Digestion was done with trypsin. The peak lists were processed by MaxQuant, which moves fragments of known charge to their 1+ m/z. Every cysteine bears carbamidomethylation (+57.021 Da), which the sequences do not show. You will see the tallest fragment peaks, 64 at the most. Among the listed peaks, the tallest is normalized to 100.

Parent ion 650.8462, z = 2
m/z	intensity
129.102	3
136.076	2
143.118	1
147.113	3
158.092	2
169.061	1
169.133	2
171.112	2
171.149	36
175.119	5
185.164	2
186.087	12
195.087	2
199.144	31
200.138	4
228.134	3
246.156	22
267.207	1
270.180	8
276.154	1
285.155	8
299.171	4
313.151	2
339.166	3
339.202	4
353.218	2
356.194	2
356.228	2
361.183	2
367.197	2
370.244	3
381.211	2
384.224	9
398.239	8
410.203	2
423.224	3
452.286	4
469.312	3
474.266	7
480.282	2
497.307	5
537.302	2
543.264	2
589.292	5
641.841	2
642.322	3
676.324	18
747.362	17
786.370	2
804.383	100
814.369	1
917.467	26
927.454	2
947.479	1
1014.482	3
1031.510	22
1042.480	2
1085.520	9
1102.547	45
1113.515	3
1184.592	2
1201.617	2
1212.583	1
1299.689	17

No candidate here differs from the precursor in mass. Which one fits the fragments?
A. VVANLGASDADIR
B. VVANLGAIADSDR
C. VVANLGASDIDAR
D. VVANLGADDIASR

Selected: C, VVANLGASDIDAR. The counts of b and y ions that match are 14 for A, 12 for B, 16 for C and 12 for D.

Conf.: secure
Ions assigned: y8 at 804.38, y11 at 1102.55, a2 at 171.15, b2 at 199.14, y9 at 917.47, y2 at 246.16, y10 at 1031.51, y6 at 676.32, y7 at 747.36, internal-AN at 186.09, b4 at 384.22, y11-NH3 at 1085.52, b3 at 270.18, internal-VAN at 285.16, internal-VANL at 398.24, y4 at 474.27, b5 at 497.31, y1 at 175.12, y5 at 589.29, internal-ANL at 299.17, internal-NL-CO at 200.14, internal-NL at 228.13, a5 at 469.31, y10-NH3 at 1014.48, y3 at 361.18, b4-NH3 at 367.20, b5-NH3 at 480.28, y12-NH3 at 1184.59, y11-NH3++ at 543.26, y12 at 1201.62, y8-H2O at 786.37, internal-VA at 171.11, y1-NH3 at 158.09, b6-NH3 at 537.30, p-H2O++ at 641.84, a4 at 356.23, internal-ANLG at 356.19, internal-VA-CO at 143.12